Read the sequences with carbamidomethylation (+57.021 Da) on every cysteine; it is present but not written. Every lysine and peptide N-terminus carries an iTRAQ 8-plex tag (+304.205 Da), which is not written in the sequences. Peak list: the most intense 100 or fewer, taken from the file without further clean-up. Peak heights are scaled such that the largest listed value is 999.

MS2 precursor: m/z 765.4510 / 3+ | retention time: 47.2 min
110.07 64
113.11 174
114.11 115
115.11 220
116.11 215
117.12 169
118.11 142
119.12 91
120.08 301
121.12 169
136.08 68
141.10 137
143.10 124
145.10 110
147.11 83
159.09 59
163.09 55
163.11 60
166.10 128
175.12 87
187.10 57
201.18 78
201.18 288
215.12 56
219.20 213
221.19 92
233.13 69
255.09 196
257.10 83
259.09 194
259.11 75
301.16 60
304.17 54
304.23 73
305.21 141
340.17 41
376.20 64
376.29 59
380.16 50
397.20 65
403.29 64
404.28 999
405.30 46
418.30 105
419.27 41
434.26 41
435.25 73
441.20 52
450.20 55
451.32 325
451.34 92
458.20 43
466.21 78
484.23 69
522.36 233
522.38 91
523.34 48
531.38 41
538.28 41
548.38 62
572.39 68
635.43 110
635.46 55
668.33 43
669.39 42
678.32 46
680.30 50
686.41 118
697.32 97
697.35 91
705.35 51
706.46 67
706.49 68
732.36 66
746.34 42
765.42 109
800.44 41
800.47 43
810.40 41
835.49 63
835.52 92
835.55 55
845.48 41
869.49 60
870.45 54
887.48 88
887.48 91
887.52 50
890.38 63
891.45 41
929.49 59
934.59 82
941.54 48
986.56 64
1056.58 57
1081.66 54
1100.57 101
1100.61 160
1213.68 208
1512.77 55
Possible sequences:
- VPANNSVNLFVEALAK: confident, 99%
Mods: only the fixed ones | Formula: C90[13C]14H172N26[15N]2O29 | Monoisotopic mass: 2293.3255 Da | Intensity explained: 41% | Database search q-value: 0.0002 | Precursor neutral mass: 2293.331 Da
Marked peaks: 451.32 = y(1), 522.36 = y(2), 635.43 = y(3), 835.52 = y(5), 934.59 = y(6), 1081.66 = y(7), 404.28 = b(1), 686.41 = b(4), 800.47 = b(5), 887.48 = b(6), 986.56 = b(7), 1100.61 = b(8), 1213.68 = b(9), 669.39 = b(4)-NH3, 869.49 = b(6)-H2O, 870.45 = b(6)-NH3, 376.29 = a(1), 305.21 = intact tag, 113.11 = reporter ion, 114.11 = reporter ion, 115.11 = reporter ion, 116.11 = reporter ion, 117.12 = reporter ion, 118.11 = reporter ion, 119.12 = reporter ion

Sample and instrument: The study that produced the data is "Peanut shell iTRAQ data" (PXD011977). This sample is of Arachis hypogaea origin. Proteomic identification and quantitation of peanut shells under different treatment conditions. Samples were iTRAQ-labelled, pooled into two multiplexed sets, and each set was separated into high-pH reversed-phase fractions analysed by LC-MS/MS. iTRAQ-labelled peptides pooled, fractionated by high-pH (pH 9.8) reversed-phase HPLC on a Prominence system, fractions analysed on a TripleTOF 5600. The sample: run type: fraction series; material: shell; extract: high-pH reversed-phase peptide fraction; itraq channels: mixed treatment conditions. The digest was prepared with trypsin. MS used: TripleTOF 5600.